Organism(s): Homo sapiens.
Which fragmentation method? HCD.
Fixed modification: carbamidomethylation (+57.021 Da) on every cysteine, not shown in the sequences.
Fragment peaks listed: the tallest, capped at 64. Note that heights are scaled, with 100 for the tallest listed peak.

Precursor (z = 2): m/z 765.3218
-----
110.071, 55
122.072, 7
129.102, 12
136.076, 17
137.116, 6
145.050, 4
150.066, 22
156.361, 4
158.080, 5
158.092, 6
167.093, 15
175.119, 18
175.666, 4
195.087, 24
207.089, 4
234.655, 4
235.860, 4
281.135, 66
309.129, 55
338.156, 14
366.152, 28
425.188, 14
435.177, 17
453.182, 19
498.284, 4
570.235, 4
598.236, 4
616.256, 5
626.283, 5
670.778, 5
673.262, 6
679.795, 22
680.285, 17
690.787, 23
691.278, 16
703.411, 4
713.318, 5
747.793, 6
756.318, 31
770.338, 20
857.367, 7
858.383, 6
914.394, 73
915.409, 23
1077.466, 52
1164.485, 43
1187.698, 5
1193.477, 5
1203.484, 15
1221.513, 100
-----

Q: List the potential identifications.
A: GGGHGSYGSGSSSGGYR (firm, 99%)

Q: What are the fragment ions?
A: immonium H = 110.071 | immonium Y = 136.076 | y1-NH3+ = 158.092 | int. GH-CO = 167.093 | y1+ = 175.119 | int. GH = 195.087 | a4+ = 281.135 | b4+ = 309.129 | a5+ = 338.156 | b5+ = 366.152 | a6+ = 425.188 | b6-H2O+ = 435.177 | b6+ = 453.182 | b7-H2O+ = 598.236 | b7+ = 616.256 | y6+ = 626.283 | y14-H2O++ = 670.778 | b8+ = 673.262 | y14++ = 679.795 | y7+ = 713.318 | parent-H2O++ = 756.318 | y8+ = 770.338 | y9+ = 857.367 | y10+ = 914.394 | y11+ = 1077.466 | y12+ = 1164.485 | y13-H2O+ = 1203.484 | y13+ = 1221.513

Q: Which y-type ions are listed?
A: y1, y6, y7, y8, y9, y10, y11, y12, y13 and y14.

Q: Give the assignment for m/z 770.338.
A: The annotation at m/z 770.338 is y8+, which stands for the last 8 residues (GSSSGGYR), charge 1+.

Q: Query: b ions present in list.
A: b4, b5, b6, b7 and b8.

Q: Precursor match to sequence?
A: m/z calculated: 765.3218. Resulting error: 0.0 ppm.